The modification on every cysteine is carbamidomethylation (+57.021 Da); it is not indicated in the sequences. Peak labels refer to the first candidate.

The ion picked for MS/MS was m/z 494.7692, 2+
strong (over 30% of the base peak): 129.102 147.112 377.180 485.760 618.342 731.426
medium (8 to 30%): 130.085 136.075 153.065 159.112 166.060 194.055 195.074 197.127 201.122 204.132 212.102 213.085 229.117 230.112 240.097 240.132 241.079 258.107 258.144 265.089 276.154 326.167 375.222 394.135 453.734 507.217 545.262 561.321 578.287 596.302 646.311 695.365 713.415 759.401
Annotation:
618.342,y6
485.760,precursor-H2O++
731.426,y7
147.112,y1
129.102,y1-H2O
276.154,y2
258.144,y2-H2O
375.222,y3
130.085,y1-NH3
596.302,b6-H2O
240.097,b2-H2O
229.117,internal VE
258.107,b2
230.112,a2
695.365,b7-H2O
241.079,b2-NH3
201.122,internal VE-CO
561.321,y5
713.415,y7-H2O
Candidate: QEIGSVVEK
Match probability: 0.99
Lower-ranked matches: none close
Mods: none
Calculated monoisotopic mass: 987.5237 Da
Error: +0.2 ppm
Matched intensity: 67%
Backbone bonds with an ion: 6 of 8
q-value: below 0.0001
Protein: Probable dynactin subunit 2 (dnc-2, Q09248)
Residues: 311-319
Protein's organism: Caenorhabditis elegans

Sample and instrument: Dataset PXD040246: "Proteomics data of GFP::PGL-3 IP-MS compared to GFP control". This one is from Caenorhabditis elegans. Sample details: material: embryos; treatment: heat stress (26 °C); extract: GFP-Trap immunoprecipitation. Enzyme used for proteolysis: trypsin. The measurements used Orbitrap Exploris 480 as the mass spectrometer and HCD for fragmentation.